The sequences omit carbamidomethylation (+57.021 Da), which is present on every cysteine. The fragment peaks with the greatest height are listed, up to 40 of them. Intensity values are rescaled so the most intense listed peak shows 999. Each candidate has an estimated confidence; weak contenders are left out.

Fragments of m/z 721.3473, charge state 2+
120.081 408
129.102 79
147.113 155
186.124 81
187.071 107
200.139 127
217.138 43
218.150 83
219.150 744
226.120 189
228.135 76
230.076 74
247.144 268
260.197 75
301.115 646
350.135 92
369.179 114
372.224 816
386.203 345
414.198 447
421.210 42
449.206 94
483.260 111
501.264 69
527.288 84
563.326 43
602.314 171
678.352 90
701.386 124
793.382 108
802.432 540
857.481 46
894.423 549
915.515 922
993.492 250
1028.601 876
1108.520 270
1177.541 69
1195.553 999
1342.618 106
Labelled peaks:
m/z 1195.553: y(11)
m/z 219.150: a(2)
m/z 894.423: y(8)
m/z 120.081: immonium F
m/z 1108.520: y(10)
m/z 247.144: b(2)
m/z 993.492: y(9)
m/z 147.113: y(1)
m/z 200.139: y(2)-H2O
m/z 793.382: y(7)
m/z 1342.618: y(12)
m/z 449.206: b(4)
m/z 350.135: int(FSD)
m/z 678.352: y(6)
m/z 218.150: y(2)
m/z 129.102: y(1)-H2O
m/z 1177.541: y(11)-H2O
m/z 563.326: y(5)
m/z 421.210: a(4)
First choice: VFSDVTDDMTIAK
Reliability: 99%
PTMs: none
Formula: C62H100N14O23S
Explained intensity: 43%
Bond coverage: 10 of 12
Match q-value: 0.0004
Organism: Trichoplusia ni
Peptide ends: one end was not made by the enzyme

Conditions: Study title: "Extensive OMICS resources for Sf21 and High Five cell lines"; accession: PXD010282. The study's record names Spodoptera frugiperda and Trichoplusia ni. Proteins were digested with trypsin. Peaks come from MaxQuant's processed lists, in which most multiply charged fragments are given as 1+.